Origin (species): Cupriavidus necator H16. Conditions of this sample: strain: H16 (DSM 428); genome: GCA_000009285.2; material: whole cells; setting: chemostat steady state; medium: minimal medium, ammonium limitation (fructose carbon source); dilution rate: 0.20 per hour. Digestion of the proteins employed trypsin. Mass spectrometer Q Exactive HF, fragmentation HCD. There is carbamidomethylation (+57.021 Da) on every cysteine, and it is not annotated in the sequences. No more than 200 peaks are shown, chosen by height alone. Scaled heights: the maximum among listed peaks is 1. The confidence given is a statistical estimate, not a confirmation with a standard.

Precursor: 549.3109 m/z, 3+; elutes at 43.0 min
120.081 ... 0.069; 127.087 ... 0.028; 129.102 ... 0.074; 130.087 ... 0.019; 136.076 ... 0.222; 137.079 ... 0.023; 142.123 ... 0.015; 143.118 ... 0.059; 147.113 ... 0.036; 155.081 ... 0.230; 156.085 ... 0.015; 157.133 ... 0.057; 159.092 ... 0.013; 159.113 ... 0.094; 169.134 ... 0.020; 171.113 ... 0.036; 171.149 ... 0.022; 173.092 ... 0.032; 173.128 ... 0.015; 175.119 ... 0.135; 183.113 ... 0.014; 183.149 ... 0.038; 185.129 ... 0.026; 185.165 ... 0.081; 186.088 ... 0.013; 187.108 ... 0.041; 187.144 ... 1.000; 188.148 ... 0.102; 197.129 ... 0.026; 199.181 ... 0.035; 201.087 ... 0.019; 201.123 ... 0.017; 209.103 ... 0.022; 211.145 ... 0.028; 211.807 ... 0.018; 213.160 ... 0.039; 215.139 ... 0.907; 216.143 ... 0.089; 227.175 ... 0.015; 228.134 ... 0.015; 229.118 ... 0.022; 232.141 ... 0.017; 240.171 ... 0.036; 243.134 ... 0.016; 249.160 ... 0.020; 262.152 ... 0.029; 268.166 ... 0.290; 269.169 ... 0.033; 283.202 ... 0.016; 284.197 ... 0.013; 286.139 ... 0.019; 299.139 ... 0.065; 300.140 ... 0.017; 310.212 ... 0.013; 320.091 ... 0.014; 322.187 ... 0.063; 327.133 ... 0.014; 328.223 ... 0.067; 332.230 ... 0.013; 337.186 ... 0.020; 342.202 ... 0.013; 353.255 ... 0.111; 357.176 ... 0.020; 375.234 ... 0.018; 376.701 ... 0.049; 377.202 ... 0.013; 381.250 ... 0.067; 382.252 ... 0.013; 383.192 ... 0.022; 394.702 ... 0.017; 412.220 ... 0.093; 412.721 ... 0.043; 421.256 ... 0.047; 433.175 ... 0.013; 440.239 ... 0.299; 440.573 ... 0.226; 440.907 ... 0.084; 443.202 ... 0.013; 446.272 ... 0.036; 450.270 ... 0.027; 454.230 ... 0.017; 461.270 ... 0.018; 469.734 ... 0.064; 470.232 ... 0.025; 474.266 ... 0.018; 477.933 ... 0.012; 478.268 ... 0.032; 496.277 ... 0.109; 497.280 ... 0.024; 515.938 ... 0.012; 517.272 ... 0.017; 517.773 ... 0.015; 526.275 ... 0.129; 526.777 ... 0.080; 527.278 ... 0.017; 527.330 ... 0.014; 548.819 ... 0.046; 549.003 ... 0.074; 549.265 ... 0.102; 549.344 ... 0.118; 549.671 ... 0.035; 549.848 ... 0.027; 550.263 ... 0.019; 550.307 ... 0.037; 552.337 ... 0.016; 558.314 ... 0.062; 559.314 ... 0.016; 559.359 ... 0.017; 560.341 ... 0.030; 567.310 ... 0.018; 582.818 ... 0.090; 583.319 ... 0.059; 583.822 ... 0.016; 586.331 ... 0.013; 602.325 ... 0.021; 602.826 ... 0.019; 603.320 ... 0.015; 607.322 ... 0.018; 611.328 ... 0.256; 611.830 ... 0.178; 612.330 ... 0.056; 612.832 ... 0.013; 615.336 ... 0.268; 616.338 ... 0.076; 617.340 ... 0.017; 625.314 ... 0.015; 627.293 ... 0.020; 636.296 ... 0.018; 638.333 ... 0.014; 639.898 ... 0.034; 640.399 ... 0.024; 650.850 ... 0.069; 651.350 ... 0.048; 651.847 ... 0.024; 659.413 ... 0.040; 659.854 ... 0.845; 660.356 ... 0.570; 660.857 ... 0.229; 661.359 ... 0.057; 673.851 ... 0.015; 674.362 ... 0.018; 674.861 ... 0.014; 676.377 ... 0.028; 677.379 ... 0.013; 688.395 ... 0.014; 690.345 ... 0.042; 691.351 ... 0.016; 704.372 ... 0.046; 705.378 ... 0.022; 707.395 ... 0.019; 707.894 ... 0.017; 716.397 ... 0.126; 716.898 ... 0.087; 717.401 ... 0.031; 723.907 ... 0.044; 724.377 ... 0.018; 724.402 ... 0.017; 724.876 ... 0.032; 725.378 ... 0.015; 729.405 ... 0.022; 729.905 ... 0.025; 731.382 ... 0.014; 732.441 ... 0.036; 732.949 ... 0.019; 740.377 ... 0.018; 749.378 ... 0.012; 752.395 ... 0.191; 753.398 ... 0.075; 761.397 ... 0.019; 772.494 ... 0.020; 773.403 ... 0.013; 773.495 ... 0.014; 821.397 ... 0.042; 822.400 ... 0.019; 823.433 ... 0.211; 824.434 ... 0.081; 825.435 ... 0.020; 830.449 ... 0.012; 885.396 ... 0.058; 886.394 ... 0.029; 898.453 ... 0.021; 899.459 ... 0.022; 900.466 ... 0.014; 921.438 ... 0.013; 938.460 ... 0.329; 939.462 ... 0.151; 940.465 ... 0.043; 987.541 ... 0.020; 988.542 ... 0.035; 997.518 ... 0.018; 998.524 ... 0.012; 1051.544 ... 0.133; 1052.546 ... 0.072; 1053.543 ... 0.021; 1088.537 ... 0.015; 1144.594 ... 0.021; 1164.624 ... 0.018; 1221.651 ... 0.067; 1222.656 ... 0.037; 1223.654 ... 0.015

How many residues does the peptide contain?
Peptide length = 15 residues.

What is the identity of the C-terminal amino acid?
Arginine, R.

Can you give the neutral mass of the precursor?
1644.911 Da, which is the difference m/z − 1.00728 multiplied by 3.

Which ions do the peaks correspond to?
175.119 [y1], 322.187 [y2], 421.256 [y3], 558.314 [y4], 615.336 [y5], 752.395 [y6], 376.701 [y6++], 823.433 [y7], 412.220 [y7++], 938.460 [y8], 469.734 [y8++], 1051.544 [y9], 526.275 [y9++], 1164.624 [y10], 582.818 [y10++], 1221.651 [y11], 611.328 [y11++], 659.854 [y12++], 440.239 [y12+++], 716.397 [y13++], 477.933 [y13+++], 215.139 [b2], 328.223 [b3], 921.438 [y8-NH3], 517.272 [y9-H2O++], 602.325 [y11-H2O++], 650.850 [y12-H2O++], 707.395 [y13-H2O++], 197.129 [b2-H2O], 310.212 [b3-H2O], 187.144 [a2], 127.087 [internal PG-CO], 143.118 [internal GL-CO], 155.081 [internal PG], 171.113 [internal GL], 183.149 [internal LP-CO], 199.181 [internal LL-CO], 201.123 [internal ID-CO], 209.103 [internal AH], 211.145 [internal LP], 227.175 [internal LL], 229.118 [internal ID], 268.166 [internal LPG], 284.197 [internal GLI], 342.202 [internal LID], 381.250 [internal LLPG], 496.277 [internal PGLID], 567.310 [internal PGLIDA], 120.081 [F immonium], 156.085 [internal PG isotope], 188.148 [a2 isotope], 216.143 [b2 isotope], 269.169 [internal LPG isotope], 377.202 [y6++ isotope], 382.252 [internal LLPG isotope], 412.721 [y7++ isotope], 440.573 [y12+++ isotope], 440.907 [y12+++ 2nd isotope], 470.232 [y8++ isotope], 497.280 [internal PGLID isotope], 517.773 [y9-H2O++ isotope], 526.777 [y9++ isotope], 527.278 [y9++ 2nd isotope], 559.314 [y4 isotope], 583.319 [y10++ isotope], 583.822 [y10++ 2nd isotope], 602.826 [y11-H2O++ isotope], 611.830 [y11++ isotope], 612.330 [y11++ 2nd isotope], 612.832 [y11++ 3rd isotope], 616.338 [y5 isotope], 617.340 [y5 2nd isotope], 651.350 [y12-H2O++ isotope], 651.847 [y12-H2O++ 2nd isotope], 660.356 [y12++ isotope], 660.857 [y12++ 2nd isotope], 661.359 [y12++ 3rd isotope], 707.894 [y13-H2O++ isotope], 716.898 [y13++ isotope], 717.401 [y13++ 2nd isotope], 753.398 [y6 isotope], 824.434 [y7 isotope], 825.435 [y7 2nd isotope], 939.462 [y8 isotope], 940.465 [y8 2nd isotope], 1052.546 [y9 isotope], 1053.543 [y9 2nd isotope], 1222.656 [y11 isotope], 1223.654 [y11 2nd isotope]

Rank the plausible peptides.
TLLPGLIDAHGHVFR [0.99]